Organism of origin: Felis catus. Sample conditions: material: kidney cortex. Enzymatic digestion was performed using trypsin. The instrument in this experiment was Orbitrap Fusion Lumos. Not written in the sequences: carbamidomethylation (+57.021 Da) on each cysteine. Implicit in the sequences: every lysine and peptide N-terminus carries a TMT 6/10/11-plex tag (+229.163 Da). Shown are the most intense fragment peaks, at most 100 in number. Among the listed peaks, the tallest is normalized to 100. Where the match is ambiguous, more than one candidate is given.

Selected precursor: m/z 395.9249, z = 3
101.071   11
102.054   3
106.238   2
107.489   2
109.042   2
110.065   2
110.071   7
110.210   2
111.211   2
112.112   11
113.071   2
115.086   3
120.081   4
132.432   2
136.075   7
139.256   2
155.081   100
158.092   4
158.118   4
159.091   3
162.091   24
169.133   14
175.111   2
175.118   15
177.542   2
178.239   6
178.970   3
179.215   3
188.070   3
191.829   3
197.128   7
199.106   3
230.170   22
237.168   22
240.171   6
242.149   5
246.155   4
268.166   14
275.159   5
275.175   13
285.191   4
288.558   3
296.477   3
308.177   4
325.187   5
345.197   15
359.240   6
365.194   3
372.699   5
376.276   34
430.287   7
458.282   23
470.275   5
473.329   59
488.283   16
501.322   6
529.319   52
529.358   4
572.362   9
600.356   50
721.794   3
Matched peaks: 376.276 (y1 +K), 473.329 (y2 +P), 237.168 (y2²⁺), 345.197 (b1 +D), 458.282 (b2 +L), 529.319 (b3 +A), 600.356 (b4 +A), 430.287 (a2), 501.322 (a3), 572.362 (a4), 230.170 (intact tag)
Interpretation: DLAAIPK
Probability: 90%
Mods: only the fixed ones
Calculated monoisotopic mass: 1184.7535 Da
Matched intensity: 45%